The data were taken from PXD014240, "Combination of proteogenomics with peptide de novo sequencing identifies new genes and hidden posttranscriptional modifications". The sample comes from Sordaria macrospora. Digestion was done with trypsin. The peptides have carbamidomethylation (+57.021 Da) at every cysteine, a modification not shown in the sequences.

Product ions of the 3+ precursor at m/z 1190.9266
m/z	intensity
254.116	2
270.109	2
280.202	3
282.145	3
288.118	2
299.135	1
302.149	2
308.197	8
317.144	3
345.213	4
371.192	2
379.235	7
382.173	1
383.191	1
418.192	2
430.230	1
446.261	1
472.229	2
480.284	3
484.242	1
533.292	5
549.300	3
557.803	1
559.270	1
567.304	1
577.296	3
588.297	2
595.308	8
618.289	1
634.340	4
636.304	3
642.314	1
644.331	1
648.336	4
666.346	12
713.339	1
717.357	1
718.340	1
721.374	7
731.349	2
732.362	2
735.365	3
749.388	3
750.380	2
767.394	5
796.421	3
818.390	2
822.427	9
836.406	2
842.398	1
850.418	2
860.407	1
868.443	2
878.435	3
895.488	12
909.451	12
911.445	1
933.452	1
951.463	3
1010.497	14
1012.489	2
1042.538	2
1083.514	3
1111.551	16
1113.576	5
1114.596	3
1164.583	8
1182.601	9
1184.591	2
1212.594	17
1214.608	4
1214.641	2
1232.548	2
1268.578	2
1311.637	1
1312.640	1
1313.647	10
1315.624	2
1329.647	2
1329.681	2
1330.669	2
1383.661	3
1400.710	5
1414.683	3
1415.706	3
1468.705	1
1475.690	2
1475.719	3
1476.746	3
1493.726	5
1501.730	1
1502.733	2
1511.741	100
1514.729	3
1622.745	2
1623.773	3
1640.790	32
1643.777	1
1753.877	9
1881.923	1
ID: ESAPPIATTTNVFATSTQIEPTTTTTSTSTSTTPK, almost certain, 99%
Modifications: none; Formula: C151H248N38O61; Calculated mass: 3569.7472 Da; Precursor error: +3.0 ppm; Intensity explained: 74%; Backbone bonds with an ion: 24 of 34; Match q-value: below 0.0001; Taxon: Sordaria macrospora; Measured neutral mass: 3569.758 Da; Order not shown by the fragments: E1-A3, P4-I6, T10-V12, T15-T17, T33-K35
Matched peaks: 1511.74 y15, 1640.79 y16, 1212.59 y12, 1111.55 y11, 1010.50 y10, 909.45 y9, 666.35 b7, 1313.65 y13, 1753.88 y17, 822.43 y8, 1182.60 b12, 1164.58 b12-H2O, 595.31 b6, 308.20 int PPI, 379.24 int APPI, 721.37 y7, 1400.71 b14, 1493.73 y15-H2O, 533.29 y5, 767.39 b8, 648.34 b7-H2O, 345.21 y3, 634.34 y6, 749.39 b8-H2O, 1623.77 y16-NH3, 577.30 b6-H2O, 480.28 int PPIAT, 1383.66 b14-NH3, 1414.68 y14, 317.14 int TTN, 270.11 b3-H2O, 850.42 b9-H2O, 371.19 int QIE, 288.12 b3, 418.19 int TTTN, 1329.68 b13, 868.44 b9, 1312.64 b13-NH3, 1881.92 y18, 299.14 int TTN-H2O, 430.23 int STQI, 446.26 y4